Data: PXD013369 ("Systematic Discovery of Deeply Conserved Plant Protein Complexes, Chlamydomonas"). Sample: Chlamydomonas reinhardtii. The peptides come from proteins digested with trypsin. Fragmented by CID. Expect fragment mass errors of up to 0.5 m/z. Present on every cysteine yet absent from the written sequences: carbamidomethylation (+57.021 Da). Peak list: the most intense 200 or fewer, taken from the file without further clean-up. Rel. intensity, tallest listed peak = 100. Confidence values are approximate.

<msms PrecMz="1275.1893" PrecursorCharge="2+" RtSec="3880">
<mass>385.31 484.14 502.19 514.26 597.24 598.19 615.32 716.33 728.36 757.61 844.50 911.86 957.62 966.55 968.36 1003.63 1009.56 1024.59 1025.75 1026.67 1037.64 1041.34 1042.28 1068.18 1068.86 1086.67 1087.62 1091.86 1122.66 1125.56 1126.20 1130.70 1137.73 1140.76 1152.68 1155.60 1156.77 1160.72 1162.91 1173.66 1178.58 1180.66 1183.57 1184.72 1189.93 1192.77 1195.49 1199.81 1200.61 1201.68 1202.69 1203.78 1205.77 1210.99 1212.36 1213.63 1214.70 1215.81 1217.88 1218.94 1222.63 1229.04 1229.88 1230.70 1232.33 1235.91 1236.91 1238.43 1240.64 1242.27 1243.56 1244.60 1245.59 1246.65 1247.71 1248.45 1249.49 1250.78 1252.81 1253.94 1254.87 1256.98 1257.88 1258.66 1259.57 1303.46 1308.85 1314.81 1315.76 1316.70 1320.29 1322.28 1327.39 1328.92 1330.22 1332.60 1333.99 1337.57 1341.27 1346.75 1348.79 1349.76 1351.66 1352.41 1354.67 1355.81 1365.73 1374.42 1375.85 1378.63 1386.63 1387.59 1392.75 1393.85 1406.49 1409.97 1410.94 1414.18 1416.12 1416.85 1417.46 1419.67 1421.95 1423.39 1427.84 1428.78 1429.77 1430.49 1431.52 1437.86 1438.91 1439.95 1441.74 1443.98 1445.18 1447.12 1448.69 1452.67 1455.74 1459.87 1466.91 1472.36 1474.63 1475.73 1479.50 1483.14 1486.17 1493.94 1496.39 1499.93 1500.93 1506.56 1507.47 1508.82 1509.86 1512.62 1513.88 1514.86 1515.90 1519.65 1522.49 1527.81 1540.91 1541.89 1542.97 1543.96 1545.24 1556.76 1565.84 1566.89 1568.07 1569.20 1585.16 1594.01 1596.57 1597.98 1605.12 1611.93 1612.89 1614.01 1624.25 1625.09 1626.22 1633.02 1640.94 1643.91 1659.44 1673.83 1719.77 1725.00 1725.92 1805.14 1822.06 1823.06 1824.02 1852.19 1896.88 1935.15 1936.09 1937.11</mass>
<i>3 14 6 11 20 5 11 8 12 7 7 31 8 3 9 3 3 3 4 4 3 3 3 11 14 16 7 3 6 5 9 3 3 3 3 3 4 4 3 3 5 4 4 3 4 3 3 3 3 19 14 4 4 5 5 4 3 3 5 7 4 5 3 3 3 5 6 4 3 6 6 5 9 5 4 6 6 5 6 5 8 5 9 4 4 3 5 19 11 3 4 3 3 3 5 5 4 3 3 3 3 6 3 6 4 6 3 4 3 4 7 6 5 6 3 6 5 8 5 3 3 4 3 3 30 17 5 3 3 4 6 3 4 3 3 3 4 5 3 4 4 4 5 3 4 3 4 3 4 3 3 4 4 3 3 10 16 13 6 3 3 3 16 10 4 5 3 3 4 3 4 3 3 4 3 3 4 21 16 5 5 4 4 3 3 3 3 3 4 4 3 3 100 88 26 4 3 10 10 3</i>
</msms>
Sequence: (ac)-AADDSLLPIAILIDELKSDEPLR (confident)
Modified residues: acetylation on the N-terminus | Calculated monoisotopic mass: 2548.3636 Da | Bond coverage: 16 of 22 | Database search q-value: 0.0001 | From protein: Phosphatase PP2A regulatory subunit A/Splicing factor 3B subunit 1-like HEAT repeat domain-containing protein (CHLRE_11g477300v5, A0A2K3D8G0) | Observed mass: 2548.364 Da | Order not shown by the fragments: A1-D4, S18-D19, P21-R23
Fragment ions: 385.31 (y3) | 484.14 (b5-H2O) | 502.19 (b5) | 514.26 (y4) | 597.24 (b6-H2O) | 598.19 (b6-H2O+i) | 615.32 (b6) | 716.33 (y6) | 728.36 (b7) | 844.50 (y7) | 911.86 (y16²⁺) | 957.62 (y8) | 968.36 (y17²⁺) | 1009.56 (b10) | 1068.18 (y19²⁺) | 1086.67 (y9) | 1087.62 (y9+i) | 1122.66 (b11) | 1201.68 (y10) | 1202.69 (y10+i) | 1314.81 (y11) | 1315.76 (y11+i) | 1348.79 (b13) | 1427.84 (y12) | 1428.78 (y12+i) | 1540.91 (y13) | 1541.89 (y13+i) | 1611.93 (y14) | 1612.89 (y14+i) | 1725.00 (y15) | 1725.92 (y15+i) | 1822.06 (y16) | 1823.06 (y16+i) | 1935.15 (y17) | 1936.09 (y17+i)